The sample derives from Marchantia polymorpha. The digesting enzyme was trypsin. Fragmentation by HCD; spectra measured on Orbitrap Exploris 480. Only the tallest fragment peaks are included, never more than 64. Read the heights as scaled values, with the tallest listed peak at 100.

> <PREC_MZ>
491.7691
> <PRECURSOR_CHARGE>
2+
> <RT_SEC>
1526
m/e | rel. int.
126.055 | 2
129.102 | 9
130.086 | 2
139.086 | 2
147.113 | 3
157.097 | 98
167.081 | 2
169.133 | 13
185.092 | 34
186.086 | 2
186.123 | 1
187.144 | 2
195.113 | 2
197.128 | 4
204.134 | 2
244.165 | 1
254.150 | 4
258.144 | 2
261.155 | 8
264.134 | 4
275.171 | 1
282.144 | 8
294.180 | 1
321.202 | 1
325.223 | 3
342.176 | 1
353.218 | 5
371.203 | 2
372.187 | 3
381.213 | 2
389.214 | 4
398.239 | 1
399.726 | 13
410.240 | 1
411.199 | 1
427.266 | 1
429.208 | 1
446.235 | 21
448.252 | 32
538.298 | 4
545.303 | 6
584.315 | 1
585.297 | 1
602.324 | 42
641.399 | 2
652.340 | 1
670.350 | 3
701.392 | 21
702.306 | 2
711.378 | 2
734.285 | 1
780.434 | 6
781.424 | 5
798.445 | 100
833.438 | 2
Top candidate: SPPVGVGQGGK (0.99)
Error: -0.7 ppm
Matched intensity: 92%
Bond coverage: 10 of 10
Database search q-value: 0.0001
Measured neutral mass: 981.524 Da
Order not shown by the fragments: none
Explained peaks:
| m/z | ion |
|---|---|
| 129.102 | y1-18 |
| 130.086 | y1-17 |
| 147.113 | y1 |
| 157.097 | a2 |
| 167.081 | b2-18 |
| 169.133 | int PV-28 |
| 185.092 | b2 |
| 186.086 | int GQ |
| 186.123 | y2-18 |
| 195.113 | int PP |
| 197.128 | int PV |
| 204.134 | y2 |
| 254.150 | a3 |
| 261.155 | y3 |
| 264.134 | b3-18 |
| 282.144 | b3 |
| 294.180 | int PPV |
| 342.176 | int GVGQ |
| 353.218 | a4 |
| 371.203 | y4-18 |
| 372.187 | y4-17 |
| 381.213 | b4 |
| 389.214 | y4 |
| 399.726 | y9^2+ |
| 410.240 | int PVGVG |
| 429.208 | y5-17 |
| 446.235 | y5 |
| 448.252 | y10^2+ |
| 538.298 | int PVGVGQ |
| 545.303 | y6 |
| 585.297 | y7-17 |
| 602.324 | y7 |
| 701.392 | y8 |
| 781.424 | y9-17 |
| 798.445 | y9 |